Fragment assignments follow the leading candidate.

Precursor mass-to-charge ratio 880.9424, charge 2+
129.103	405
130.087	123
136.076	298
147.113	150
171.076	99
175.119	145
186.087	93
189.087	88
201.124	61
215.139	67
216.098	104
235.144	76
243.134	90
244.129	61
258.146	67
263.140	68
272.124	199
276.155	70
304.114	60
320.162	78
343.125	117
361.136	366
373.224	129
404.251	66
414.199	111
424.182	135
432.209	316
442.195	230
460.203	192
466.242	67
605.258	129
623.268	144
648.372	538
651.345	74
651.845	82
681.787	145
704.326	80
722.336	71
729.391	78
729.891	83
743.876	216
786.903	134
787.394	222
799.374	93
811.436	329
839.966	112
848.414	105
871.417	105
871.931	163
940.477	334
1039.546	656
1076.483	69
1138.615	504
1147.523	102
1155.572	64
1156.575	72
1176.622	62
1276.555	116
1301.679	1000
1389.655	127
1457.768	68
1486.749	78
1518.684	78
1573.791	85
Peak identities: [(147.113, "y1 +K"), (276.155, "y2 +E"), (404.251, "y3 +K"), (648.372, "y5 +PF"), (811.436, "y6 +Y"), (940.477, "y7 +E"), (1039.546, "y8 +V"), (1138.615, "y9 +V"), (1301.679, "y10 +Y"), (651.345, "y10^2"), (1457.768, "y12 +GV"), (729.391, "y12^2"), (786.903, "y13^2 +D"), (189.087, "b2 +ST"), (304.114, "b3 +D"), (361.136, "b4 +G"), (460.203, "b5 +V"), (623.268, "b6 +Y"), (722.336, "b7 +V"), (129.103, "y1-H2O"), (130.087, "y1-NH3"), (258.146, "y2-H2O"), (171.076, "b2-H2O"), (343.125, "b4-H2O"), (442.195, "b5-H2O"), (605.258, "b6-H2O"), (704.326, "b7-H2O"), (799.374, "b14-NH3^2"), (432.209, "a5"), (871.931, "precursor-H2O^2"), (235.144, "VY-CO internal"), (263.140, "VY internal"), (272.124, "DGV internal"), (320.162, "GVY internal"), (373.224, "PFK internal"), (136.076, "Imm-Y"), (651.845, "y10^2 iso1"), (729.891, "y12^2 iso1")]
What it could be:
- STDGVYVVEYPFKEK | 0.99
Modifications: none
Molecular formula: C82H121N17O26
Calculated monoisotopic mass: 1759.8669 Da
Mass error: +1.9 ppm
Bonds covered: 12 of 14
Organism: Drosophila melanogaster
Residues whose order the peaks leave open: S1-T2, P11-F12

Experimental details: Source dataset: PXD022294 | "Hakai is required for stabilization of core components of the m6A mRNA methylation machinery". The sample is from Drosophila melanogaster. Experimental condition: strain: S2R+; material: cells; genotype: control knockdown (lacZ dsRNA). The protein sample was treated with trypsin for digestion. Recorded with HCD fragmentation (instrument: Q Exactive Plus).